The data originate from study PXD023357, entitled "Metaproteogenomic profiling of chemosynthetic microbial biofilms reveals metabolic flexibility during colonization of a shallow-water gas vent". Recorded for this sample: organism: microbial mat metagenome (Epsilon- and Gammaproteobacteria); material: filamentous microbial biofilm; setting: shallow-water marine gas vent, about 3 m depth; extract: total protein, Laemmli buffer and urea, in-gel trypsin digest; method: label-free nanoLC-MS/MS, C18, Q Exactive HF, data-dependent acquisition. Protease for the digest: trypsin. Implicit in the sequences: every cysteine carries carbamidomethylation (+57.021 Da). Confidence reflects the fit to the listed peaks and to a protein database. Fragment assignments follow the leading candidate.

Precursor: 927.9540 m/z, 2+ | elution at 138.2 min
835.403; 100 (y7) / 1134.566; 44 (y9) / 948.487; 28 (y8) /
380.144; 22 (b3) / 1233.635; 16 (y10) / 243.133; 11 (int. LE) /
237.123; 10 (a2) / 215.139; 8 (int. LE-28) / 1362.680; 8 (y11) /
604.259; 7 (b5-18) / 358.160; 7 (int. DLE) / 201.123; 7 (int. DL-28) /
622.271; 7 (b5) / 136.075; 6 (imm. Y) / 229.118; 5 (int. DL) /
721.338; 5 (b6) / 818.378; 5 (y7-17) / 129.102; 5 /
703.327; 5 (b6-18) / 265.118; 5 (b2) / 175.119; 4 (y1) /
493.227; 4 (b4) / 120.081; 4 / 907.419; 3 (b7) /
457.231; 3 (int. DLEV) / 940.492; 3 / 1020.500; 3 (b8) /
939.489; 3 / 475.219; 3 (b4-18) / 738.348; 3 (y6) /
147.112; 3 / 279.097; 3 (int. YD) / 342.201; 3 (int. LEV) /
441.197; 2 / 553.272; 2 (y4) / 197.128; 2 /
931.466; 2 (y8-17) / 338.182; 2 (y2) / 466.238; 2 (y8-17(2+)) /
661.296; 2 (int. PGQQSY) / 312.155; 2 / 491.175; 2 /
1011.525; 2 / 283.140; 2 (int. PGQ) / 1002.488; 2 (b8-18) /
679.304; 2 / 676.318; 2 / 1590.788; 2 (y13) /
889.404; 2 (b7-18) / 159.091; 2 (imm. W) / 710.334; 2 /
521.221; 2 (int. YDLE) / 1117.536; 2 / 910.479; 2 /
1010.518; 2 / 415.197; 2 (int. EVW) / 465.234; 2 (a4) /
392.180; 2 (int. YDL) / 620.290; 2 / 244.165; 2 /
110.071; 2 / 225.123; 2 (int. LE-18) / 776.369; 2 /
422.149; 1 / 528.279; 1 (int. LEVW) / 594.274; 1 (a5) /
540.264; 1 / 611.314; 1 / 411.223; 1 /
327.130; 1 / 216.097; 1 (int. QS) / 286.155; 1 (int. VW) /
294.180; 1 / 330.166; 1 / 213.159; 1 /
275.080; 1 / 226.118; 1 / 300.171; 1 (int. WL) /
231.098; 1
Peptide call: TYDLEVWLPGQQSYR (confident)
Modifications: none | Theoretical neutral mass: 1853.8948 Da | Precursor mass error: -0.7 ppm | Explained intensity: 86% | Bonds covered: 11 of 14 | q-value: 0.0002